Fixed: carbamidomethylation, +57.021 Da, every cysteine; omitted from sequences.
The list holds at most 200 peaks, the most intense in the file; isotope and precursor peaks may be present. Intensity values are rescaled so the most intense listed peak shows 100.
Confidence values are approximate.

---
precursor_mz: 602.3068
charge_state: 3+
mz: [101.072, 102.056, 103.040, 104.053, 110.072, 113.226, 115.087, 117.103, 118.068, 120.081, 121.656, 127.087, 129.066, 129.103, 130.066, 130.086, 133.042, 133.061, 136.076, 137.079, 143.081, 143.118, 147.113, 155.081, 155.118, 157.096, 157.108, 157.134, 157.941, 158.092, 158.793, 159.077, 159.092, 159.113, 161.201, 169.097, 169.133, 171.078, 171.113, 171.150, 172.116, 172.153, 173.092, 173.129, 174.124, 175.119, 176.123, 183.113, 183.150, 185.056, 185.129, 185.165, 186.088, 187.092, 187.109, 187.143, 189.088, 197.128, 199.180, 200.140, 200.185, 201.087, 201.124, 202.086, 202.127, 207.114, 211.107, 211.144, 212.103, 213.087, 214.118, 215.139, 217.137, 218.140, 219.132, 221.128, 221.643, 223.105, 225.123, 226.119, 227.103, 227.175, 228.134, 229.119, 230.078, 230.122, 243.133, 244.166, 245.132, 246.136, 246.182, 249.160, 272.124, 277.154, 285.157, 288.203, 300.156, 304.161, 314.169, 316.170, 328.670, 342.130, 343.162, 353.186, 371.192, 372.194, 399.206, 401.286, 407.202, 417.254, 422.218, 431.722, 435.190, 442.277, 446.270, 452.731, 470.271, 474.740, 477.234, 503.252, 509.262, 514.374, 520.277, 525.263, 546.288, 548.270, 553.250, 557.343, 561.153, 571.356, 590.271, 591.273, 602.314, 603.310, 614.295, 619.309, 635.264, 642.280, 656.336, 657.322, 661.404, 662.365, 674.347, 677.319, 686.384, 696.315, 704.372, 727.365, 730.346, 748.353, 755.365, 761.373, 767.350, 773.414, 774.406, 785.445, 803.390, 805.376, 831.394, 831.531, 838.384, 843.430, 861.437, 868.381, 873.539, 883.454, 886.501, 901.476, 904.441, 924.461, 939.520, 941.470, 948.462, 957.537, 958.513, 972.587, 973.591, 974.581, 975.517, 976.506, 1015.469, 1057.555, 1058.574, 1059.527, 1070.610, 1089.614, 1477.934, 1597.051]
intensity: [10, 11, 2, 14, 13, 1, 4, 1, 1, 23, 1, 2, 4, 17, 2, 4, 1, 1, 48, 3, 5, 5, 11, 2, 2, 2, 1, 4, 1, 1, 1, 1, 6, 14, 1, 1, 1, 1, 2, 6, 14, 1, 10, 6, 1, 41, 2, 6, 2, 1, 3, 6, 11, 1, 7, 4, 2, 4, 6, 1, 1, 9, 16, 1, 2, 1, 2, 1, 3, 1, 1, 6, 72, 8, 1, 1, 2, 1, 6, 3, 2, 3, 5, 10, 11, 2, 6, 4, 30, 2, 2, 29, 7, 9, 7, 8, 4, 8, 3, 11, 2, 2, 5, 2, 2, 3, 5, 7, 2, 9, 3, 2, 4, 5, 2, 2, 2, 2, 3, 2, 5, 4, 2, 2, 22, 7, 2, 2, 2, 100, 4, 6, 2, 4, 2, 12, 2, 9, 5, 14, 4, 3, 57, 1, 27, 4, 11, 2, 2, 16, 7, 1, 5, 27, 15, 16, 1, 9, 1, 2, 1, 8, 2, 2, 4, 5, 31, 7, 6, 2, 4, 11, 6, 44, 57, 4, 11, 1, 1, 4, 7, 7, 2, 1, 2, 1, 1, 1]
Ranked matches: {"YIEAAAEVGQVQELER": "almost certain, 99%"}
Modified residues: none; Intensity explained: 29%; Backbone bonds with an ion: 11 of 15; Protein: Clathrin heavy chain (Tb10.70.0830, Q38B01); Residues: 746-761; Protein's organism: Trypanosoma brucei; Order not shown by the fragments: Y1-I2, E3-A4, V8-G9, E13-L14
Peak annotations:
y5	674.347
Imm-Y	136.076
y1	175.119
a2	249.160
y6	773.414
y4	546.288
b7	748.353
y5-17	657.322
b6	619.309
y8-17	941.470
Imm-E	102.056
Imm-Q	101.072
b2	277.154
y2	304.161
internal-VGQ	285.157
y7	901.476
internal-EAA	272.124
y9	1057.555
b5	548.270
b10-17	1015.469
b9	904.441
internal-EAAA	343.162
y7-18	883.454
y5-18	656.336
internal-AEV	300.156
b4	477.234
internal-IEA	314.169
Imm-Y iso1	137.079
y5-18^2	328.670
b7-18	730.346
y9-18^2	520.277
internal-QEL	371.192
y1 iso1	176.123
y1-17	158.092
y1-18	157.108
internal-AAA	214.118

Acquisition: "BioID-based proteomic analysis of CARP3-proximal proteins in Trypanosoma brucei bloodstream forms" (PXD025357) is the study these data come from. Species sampled: Trypanosoma brucei. Recorded for this sample: material: cells; time: bloodstream form. Digest: trypsin. For these measurements the instrument was Q Exactive. These are deconvoluted peaks, so an ion of higher charge, the precursor included, can appear at its 1+ m/z.